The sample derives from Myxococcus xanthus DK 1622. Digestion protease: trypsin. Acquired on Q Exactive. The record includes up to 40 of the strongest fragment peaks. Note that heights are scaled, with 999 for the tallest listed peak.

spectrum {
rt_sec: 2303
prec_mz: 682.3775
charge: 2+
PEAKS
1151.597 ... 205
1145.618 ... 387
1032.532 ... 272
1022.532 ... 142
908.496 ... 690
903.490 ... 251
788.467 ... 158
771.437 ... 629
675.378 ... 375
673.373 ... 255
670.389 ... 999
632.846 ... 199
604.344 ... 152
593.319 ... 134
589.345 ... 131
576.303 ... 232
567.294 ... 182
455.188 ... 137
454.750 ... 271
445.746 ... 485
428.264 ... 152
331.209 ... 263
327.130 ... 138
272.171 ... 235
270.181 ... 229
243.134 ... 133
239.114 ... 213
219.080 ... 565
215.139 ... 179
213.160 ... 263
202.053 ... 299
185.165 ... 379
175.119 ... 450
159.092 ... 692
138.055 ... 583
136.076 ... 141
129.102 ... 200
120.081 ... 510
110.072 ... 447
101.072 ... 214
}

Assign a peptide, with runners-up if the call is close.
VLGWHTPLEGVR
Confidence: near certain

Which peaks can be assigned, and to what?
imm(H) = 110.072; imm(W) = 159.092; y1 = 175.119; a2 = 185.165; b2 = 213.160; int LE-CO = 215.139; int HT = 239.114; int LE = 243.134; b3 = 270.181; y3 = 331.209; y8-H2O 2+ = 445.746; y8 2+ = 454.750; y10-H2O 2+ = 567.294; y10 2+ = 576.303; b5 = 593.319; y11 2+ = 632.846; y6 = 670.389; precursor-H2O 2+ = 673.373; y7 = 771.437; y8 = 908.496; y10 = 1151.597
Further peaks fit a co-eluting peptide: AM[Oxidation]LEDIATLTGGR [z=2] - b2 = 219.080; y6 = 604.344; y7 = 675.378; y8 = 788.467; y9 = 903.490; y10 = 1032.532; y11 = 1145.618